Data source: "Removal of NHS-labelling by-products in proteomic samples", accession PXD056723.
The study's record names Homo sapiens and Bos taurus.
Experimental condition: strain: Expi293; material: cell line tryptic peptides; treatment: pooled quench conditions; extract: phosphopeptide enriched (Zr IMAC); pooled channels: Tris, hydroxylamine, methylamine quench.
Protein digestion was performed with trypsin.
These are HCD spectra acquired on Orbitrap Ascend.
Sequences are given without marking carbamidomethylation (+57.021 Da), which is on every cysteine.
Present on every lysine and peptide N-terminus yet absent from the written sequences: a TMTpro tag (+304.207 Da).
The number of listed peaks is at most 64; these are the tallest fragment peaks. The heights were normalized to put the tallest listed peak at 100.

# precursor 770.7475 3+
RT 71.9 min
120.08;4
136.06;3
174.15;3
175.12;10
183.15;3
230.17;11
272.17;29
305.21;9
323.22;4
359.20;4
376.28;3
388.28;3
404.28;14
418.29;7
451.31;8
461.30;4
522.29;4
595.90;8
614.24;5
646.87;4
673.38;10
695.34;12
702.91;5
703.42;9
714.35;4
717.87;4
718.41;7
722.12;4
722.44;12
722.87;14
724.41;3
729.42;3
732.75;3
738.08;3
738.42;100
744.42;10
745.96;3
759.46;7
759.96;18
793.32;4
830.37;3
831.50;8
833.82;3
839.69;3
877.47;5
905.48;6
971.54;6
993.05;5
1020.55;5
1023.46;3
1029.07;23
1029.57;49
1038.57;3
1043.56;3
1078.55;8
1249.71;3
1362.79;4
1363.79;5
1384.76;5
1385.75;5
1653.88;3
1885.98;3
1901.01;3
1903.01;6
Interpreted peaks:
175.12: y1
272.17: y2
793.32: y6
404.28: b1
461.30: b2
673.38: b4
702.91: b8 2+
759.46: b9 2+
695.34: y6-H3PO4
376.28: a1
738.08: prec-H3PO4 3+
305.21: intact tag
First choice: VGPDGKELIPQES[+79.9663]PR
Probability correct: 0.99
Runners-up: none
Modified residues: phosphorylation on S13 | Molecular formula: C86[13C]14H167N22[15N]4O33P | Precursor mass error: -3.1 ppm | Intensity explained: 20% | Source protein: Splicing factor ESS-2 homolog (ESS2, Q96DF8) | Location: 280-294 | Taxon: Homo sapiens | Order taken from the database: P3-D4, G5-L8, P10-S13